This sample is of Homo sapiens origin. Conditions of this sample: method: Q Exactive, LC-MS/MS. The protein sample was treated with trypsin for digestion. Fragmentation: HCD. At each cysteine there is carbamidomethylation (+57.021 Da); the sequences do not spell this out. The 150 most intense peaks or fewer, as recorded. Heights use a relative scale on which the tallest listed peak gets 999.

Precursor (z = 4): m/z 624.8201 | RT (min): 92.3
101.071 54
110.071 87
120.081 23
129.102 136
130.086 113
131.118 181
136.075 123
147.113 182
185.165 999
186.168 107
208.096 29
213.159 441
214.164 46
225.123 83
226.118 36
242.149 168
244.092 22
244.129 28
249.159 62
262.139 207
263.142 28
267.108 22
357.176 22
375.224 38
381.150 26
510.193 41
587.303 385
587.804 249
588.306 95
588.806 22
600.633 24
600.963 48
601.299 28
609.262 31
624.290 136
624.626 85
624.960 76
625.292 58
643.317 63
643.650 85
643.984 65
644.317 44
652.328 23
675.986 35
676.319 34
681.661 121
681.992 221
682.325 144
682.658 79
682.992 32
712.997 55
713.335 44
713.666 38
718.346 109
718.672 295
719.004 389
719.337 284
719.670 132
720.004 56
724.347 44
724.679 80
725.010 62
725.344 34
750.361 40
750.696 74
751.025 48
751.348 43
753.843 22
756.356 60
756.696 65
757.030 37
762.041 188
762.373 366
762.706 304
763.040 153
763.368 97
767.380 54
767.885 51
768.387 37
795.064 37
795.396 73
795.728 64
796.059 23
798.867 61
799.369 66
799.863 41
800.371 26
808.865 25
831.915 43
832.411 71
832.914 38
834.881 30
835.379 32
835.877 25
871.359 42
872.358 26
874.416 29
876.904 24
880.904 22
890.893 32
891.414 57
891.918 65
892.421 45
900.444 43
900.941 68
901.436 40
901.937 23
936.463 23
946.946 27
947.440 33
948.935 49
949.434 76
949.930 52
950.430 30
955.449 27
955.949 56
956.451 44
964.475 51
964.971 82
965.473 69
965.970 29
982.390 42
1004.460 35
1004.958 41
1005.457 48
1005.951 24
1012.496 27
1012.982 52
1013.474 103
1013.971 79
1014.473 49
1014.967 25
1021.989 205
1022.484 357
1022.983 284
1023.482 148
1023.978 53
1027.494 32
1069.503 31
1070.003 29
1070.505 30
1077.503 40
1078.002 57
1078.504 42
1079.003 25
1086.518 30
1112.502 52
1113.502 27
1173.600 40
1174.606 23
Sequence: IVLQN[Deamidated]GAHEVFNHREVNYIDK
Est. probability: 85%
Other contenders: IVLQNGAHEVFN[Deamidated]HREVNYIDK - 15%
Too few site-determining ions to place the modification firmly.
Modified residues: deamidation on N5
Molecular formula: C111H170N32O34
Theoretical neutral mass: 2495.2557 Da
Explained intensity: 64%
Protein's organism: Homo sapiens
Neutral mass: 2495.251 Da
Order taken from the database: G6-A7, E9-N12, H13-V16, N17-Y18
Ions assigned, assuming the first: 185.165 a2, 213.159 b2, 587.303 y9²⁺, 762.373 y19³⁺+i, 1022.484 y17²⁺+i, 762.706 y19³⁺+2i, 1022.983 y17²⁺+2i, 587.804 y9²⁺+i, 681.992 y17³⁺+i, 262.139 y2, 1021.989 y17²⁺, 762.041 y19³⁺, 147.113 y1, 242.149 LQ internal, 763.040 y19³⁺+3i, 1023.482 y17²⁺+3i, 682.325 y17³⁺+2i, 129.102 y1-H2O, 136.075 immonium Y, 681.661 y17³⁺, 130.086 y1-NH3, 186.168 a2+i, 1013.474 y17-NH3²⁺, 588.306 y9²⁺+2i, 110.071 immonium H, 643.650 y16³⁺+i, 964.971 y16²⁺+i, 724.679 y18³⁺+i, 1013.971 y17-NH3²⁺+i, 682.658 y17³⁺+3i, 795.396 y20³⁺+i, 832.411 y13²⁺+i, 965.473 y16²⁺+2i, 900.941 y14²⁺+i, 643.984 y16³⁺+2i, 795.728 y20³⁺+2i, 643.317 y16³⁺, 725.010 y18³⁺+2i, 1078.002 y18-NH3²⁺+i, 101.071 immonium Q, 1012.982 y17-H2O²⁺, 964.475 y16²⁺, 1014.473 y17-NH3²⁺+2i, 600.963 y14³⁺+i, 214.164 b2+i, 644.317 y16³⁺+3i, 724.347 y18³⁺, 831.915 y13²⁺, 900.444 y14²⁺, 1078.504 y18-NH3²⁺+2i, 1173.600 y9, 1077.503 y18-NH3²⁺, 901.436 y14²⁺+2i, 832.914 y13²⁺+2i, 375.224 y3, 795.064 y20³⁺, 725.344 y18³⁺+3i, 965.970 y16²⁺+3i, 601.299 y14³⁺+2i, 263.142 y2+i, 244.129 y2-H2O, 381.150 N[Deamidated]GAH internal, 1079.003 y18-NH3²⁺+3i, 1014.967 y17-NH3²⁺+3i, 600.633 y14³⁺, 120.081 immonium F, 652.328 y5, 796.059 y20³⁺+3i, 1174.606 y9+i, 901.937 y14²⁺+3i, 357.176 LQN[Deamidated] internal, 244.092 QN[Deamidated] internal, 588.806 y9²⁺+3i, 267.108 HE internal